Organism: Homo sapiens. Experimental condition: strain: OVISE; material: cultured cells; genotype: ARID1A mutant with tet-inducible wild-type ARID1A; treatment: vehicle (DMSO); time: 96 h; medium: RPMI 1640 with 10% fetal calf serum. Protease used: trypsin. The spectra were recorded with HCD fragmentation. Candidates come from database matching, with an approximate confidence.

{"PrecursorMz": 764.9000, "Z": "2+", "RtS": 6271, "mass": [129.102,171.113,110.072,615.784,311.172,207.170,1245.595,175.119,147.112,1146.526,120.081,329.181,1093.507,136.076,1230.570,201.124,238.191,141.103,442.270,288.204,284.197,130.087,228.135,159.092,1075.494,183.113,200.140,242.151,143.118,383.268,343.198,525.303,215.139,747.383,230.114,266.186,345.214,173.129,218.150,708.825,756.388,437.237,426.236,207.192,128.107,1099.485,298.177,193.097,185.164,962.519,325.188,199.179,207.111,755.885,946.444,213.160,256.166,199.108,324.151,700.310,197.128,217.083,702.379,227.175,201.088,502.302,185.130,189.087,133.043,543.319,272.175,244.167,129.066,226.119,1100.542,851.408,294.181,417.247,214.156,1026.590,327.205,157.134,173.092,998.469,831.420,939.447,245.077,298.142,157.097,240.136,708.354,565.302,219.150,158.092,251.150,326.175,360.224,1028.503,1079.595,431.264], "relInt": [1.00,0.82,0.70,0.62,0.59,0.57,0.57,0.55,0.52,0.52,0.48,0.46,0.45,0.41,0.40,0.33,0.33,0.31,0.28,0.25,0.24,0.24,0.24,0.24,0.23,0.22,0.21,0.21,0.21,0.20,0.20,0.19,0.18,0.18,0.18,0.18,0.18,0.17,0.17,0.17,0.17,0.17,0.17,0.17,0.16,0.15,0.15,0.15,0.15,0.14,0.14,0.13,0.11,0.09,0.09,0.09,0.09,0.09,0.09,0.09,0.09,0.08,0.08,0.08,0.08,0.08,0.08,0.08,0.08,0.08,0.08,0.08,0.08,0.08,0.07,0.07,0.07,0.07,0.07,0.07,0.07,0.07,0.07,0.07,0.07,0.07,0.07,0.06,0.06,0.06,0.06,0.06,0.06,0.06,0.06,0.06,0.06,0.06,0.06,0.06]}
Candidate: [Acetyl]-IKVAEDEAEAAAAAK [firm, 98%]
Mods: acetylation on the N-terminus
Monoisotopic mass: 1527.7781 Da
Matched intensity: 28%
Taxon: Homo sapiens
Measured neutral mass: 1527.785 Da
Residues whose order the peaks leave open: I1-K2, A8-E9
Fragment assignments:
128.11 a1
129.10 y1-H2O
130.09 y1-NH3
147.11 y1
200.14 y2-H2O
201.12 y2-NH3
218.15 y2
266.19 b2-H2O
284.20 b2
343.20 y4-NH3
360.22 y4
383.27 b3
431.26 y5
502.30 y6
702.38 y8
755.89 precursor-H2O 2+
756.39 precursor-NH3 2+
831.42 y9
946.44 y10
1075.49 y11
1146.53 y12
1245.60 y13